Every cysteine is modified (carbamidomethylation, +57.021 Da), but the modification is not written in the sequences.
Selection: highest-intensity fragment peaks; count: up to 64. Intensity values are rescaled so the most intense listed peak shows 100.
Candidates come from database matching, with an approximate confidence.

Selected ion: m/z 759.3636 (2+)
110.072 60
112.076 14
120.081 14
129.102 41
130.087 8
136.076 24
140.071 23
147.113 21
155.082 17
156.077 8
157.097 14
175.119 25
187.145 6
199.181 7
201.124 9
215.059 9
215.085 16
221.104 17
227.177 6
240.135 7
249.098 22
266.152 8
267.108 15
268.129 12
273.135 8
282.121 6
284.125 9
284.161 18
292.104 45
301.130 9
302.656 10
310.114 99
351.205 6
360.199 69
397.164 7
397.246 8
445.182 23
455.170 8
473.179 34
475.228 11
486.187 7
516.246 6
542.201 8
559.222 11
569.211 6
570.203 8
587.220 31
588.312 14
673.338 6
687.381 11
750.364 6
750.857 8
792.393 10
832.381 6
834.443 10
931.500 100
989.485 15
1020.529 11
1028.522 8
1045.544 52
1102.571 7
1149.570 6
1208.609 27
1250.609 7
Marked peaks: 110.07 is Imm-H | 120.08 is Imm-F | 136.08 is Imm-Y | 175.12 is y_1 | 273.14 is internal-HY-CO | 282.12 is a_3 | 292.10 is b_3-H2O | 301.13 is internal-HY | 310.11 is b_3 | 360.20 is y_4 | 445.18 is a_4 | 455.17 is b_4-H2O | 473.18 is b_4 | 475.23 is y_5 | 569.21 is b_5-H2O | 587.22 is b_5 | 588.31 is y_6 | 673.34 is y_12^2+ | 687.38 is y_7 | 750.36 is p-H2O^2+ | 834.44 is y_8 | 931.50 is y_9 | 1028.52 is y_10-NH3 | 1045.54 is y_10 | 1208.61 is y_11
Best hit: GDHYNPFVLDGGAR - almost certain, 99%
Modified residues: none
Molecular formula: C67H96N20O21
Cleavages seen: 10 of 13
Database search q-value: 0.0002
Neutral mass: 1516.713 Da
Order not shown by the fragments: G1-D2, G11-A13

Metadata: The biological source of the sample is Brachypodium distachyon. Sample conditions: material: leaf; health: healthy; extract: co-immunoprecipitation eluate, in-gel trypsin digest. Cleavage enzyme: trypsin. Acquired on Q Exactive HF with HCD.